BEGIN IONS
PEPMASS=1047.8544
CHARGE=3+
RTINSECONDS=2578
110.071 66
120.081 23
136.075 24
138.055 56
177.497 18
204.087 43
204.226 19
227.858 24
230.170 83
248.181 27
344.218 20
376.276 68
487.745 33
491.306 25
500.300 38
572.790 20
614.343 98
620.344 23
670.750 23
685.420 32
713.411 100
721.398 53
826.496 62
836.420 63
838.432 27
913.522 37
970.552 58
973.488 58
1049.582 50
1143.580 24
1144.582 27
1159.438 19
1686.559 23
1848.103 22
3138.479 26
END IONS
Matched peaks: y1 +K[TMT6plex] at 376.276, y2 +D at 491.306, y3 +E at 620.344, y4 +T at 721.398, y5 +D at 836.420, y6 +H at 973.488, y8 +GL at 1143.580, b1 +[TMT6plex]-N at 344.218, b3 +GV at 500.300, b4 +N at 614.343, b5 +V at 713.411, b6 +I at 826.496, b7 +S at 913.522, b8 +G at 970.552, b9-H2O at 1049.582, b19-H2O++ at 1144.582, a5 at 685.420, immonium H at 110.071, immonium F at 120.081, immonium Y at 136.075, cleaved tag at 230.170
Rank 1: [TMT6plex]-NGVNVISGPIFDYDYDGLHDTEDK[TMT6plex], 0.99
Theoretical neutral mass: 3140.5344 Da; Bonds covered: 14 of 23; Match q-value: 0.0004; From protein: Autotaxin (ENPP2, Q13822); Measured neutral mass: 3140.541 Da; Order not fixed by the main ion series: G2-V3, P9-D16, G17-L18

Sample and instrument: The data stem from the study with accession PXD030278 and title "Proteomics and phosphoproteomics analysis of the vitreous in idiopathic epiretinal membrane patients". In terms of species, the sample is from Homo sapiens. Conditions of this sample: material: vitreous humor. Digestion enzyme: trypsin. Acquisition: HCD on Orbitrap Exploris 480.